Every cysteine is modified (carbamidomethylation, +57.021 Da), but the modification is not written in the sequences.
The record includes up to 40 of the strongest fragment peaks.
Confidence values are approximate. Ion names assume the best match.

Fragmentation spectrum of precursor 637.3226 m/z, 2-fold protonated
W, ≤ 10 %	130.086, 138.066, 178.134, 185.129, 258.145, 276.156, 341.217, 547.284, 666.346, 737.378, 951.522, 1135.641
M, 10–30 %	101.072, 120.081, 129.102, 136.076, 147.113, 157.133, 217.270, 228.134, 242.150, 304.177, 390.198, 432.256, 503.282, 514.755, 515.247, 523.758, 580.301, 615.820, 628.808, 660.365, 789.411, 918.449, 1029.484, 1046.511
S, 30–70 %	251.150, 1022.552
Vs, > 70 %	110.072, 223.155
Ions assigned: imm Q 101.072, y1-18 129.102, y1-17 130.086, y1 147.113, b2 228.134, y2-18 258.145, y2 276.156, y3 432.256, y8-18(2+) 514.755, y8-17(2+) 515.247, y8(2+) 523.758, y4 547.284, y9(2+) 580.301, parent-17(2+) 628.808, y5 660.365, y6 789.411, y7 918.449, y8-17 1029.484, y8 1046.511
Candidate: (carb)-AIQEEIDREK - fairly high
Formula: C52H88N16O21
Monoisotopic mass: 1272.6310 Da
Precursor error: -0.3 ppm
Intensity explained: 38%
Bond coverage: 9 of 9
Neutral mass: 1272.631 Da
Stretches of unproven order: none

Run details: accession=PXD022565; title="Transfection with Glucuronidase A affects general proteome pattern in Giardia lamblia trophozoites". Species of origin: Giardia duodenalis assemblage B. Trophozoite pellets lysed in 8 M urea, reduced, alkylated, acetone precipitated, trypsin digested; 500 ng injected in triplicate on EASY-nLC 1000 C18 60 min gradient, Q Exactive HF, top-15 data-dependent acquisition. Recorded for this sample: strain: WBC6; material: trophozoites; genotype: wild type (untransfected); medium: modified TYI-S-33. Protease used: trypsin. How were the spectra acquired? On Q Exactive HF, using HCD.